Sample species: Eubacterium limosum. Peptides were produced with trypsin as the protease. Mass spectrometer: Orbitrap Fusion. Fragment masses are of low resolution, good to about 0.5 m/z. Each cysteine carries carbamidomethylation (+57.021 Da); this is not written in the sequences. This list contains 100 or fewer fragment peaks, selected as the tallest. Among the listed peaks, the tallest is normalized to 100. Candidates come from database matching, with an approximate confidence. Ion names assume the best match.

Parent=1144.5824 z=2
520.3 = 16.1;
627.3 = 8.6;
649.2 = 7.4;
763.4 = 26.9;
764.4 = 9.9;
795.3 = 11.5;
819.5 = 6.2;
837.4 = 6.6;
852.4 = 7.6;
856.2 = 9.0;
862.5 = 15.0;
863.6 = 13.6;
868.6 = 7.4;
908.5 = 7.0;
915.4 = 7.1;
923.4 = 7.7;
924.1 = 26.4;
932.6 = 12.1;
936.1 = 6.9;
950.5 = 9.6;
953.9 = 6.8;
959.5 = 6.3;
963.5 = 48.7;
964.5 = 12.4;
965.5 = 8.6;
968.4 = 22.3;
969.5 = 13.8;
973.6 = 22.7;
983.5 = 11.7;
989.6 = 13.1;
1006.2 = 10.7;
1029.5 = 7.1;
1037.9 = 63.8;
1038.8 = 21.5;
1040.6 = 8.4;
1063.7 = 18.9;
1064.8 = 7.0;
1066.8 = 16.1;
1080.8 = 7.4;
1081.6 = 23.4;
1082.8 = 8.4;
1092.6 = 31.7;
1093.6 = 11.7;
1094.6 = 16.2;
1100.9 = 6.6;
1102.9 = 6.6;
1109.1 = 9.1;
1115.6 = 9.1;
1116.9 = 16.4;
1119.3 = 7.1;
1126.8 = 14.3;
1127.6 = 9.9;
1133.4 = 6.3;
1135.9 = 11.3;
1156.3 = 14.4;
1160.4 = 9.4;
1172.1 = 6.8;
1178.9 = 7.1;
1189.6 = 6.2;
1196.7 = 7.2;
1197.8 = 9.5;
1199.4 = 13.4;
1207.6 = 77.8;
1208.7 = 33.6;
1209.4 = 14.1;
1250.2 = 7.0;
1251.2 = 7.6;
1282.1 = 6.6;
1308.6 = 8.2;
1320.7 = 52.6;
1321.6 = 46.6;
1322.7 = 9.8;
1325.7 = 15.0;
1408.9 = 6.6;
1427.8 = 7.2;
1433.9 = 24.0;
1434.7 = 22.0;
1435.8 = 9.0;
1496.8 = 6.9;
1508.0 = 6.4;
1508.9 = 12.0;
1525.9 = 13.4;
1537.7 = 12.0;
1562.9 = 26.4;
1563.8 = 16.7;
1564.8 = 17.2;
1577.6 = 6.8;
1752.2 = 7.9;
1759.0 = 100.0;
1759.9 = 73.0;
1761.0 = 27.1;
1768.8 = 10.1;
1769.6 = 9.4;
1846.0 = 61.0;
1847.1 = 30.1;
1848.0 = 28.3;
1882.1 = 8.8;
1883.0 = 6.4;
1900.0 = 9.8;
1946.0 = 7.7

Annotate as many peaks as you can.
- y4, 520.3
- y6, 763.4
- y7, 862.5
- y8, 963.5
- y9, 1092.6
- y10, 1207.6
- y11, 1320.7
- y12, 1433.9
- y13, 1562.9
- y15, 1759.0
- y16, 1846.0
- y18^2, 1037.9
- b6, 627.3
- b10, 1081.6
- b11, 1196.7
- b12, 1325.7
- b14, 1525.9
- b16, 1768.8
- b17, 1900.0
- y10-H2O, 1189.6
- b8-H2O, 837.4
- b9-H2O, 950.5
- b10-H2O, 1063.7
- b14-H2O, 1508.0
- prec-H2O^2, 1135.9
- y6 M+1, 764.4
- y8 M+1, 964.5
- b10-H2O M+1, 1064.8
- b10 M+1, 1082.8
- y9 M+1, 1093.6
- y10 M+1, 1208.7
- y11 M+1, 1321.6
- y12 M+1, 1434.7
- y13 M+1, 1563.8
- y15 M+1, 1759.9
- b16 M+1, 1769.6
- y16 M+1, 1847.1

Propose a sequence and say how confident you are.
TIEVSPVEILDETVNEMIEK (confidence 99%)

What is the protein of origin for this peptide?
Transglutaminase-like domain-containing protein (B2M23_13865, A0AAC9W3Y8), residues 130 to 149; the same sequence is also encoded elsewhere (other genes: 2).

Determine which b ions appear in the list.
b6, b10, b11, b12, b14, b16 and b17.

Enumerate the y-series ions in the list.
y4, y6, y7, y8, y9, y10, y11, y12, y13, y15, y16 and y18.